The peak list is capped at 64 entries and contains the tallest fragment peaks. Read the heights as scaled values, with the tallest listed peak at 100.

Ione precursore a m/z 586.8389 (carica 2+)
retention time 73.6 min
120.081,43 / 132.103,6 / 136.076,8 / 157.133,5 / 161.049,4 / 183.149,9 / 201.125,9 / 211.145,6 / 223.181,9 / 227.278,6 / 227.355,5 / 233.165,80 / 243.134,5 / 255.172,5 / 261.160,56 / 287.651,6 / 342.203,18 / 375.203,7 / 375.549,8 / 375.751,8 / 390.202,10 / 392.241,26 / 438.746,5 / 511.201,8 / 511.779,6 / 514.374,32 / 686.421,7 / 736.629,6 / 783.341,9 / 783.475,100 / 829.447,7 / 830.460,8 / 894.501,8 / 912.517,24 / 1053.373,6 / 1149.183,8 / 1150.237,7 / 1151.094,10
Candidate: FLEPGDLRLL
Estimated probability: 99%
PTMs: none; Formula: C55H89N13O15; Calculated monoisotopic mass: 1171.6601 Da; Error: +2.7 ppm; Explained intensity: 67%; Backbone bonds with an ion: 5 of 9; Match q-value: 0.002
Fragment ions:
120.081,43 Imm-F / 132.103,6 y1 / 136.076,8 ? / 157.133,5 ? / 161.049,4 ? / 183.149,9 ? / 201.125,9 ? / 211.145,6 ? / 223.181,9 ? / 227.278,6 ? / 227.355,5 ? / 233.165,80 a2 / 243.134,5 int LE / 255.172,5 ? / 261.160,56 b2 / 287.651,6 ? / 342.203,18 ? / 375.203,7 ? / 375.549,8 ? / 375.751,8 ? / 390.202,10 b3 / 392.241,26 y7^2+ / 438.746,5 ? / 511.201,8 ? / 511.779,6 ? / 514.374,32 y4 / 686.421,7 y6 / 736.629,6 ? / 783.341,9 ? / 783.475,100 y7 / 829.447,7 ? / 830.460,8 ? / 894.501,8 y8-18 / 912.517,24 y8 / 1053.373,6 ? / 1149.183,8 ? / 1150.237,7 ? / 1151.094,10 ?

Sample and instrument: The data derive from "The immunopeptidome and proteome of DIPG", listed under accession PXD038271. Derived from Homo sapiens. Conditions of this sample: strain: SU-DIPG27; material: cultured cells; health: diffuse intrinsic pontine glioma; medium: tumor stem medium; extract: HLA-A2 peptide pull-down (BB7.2); method: Q Exactive Plus, nanoLC-MS/MS DDA. Peptides analyzed as is, no protease digest. For these spectra the fragmentation method was HCD.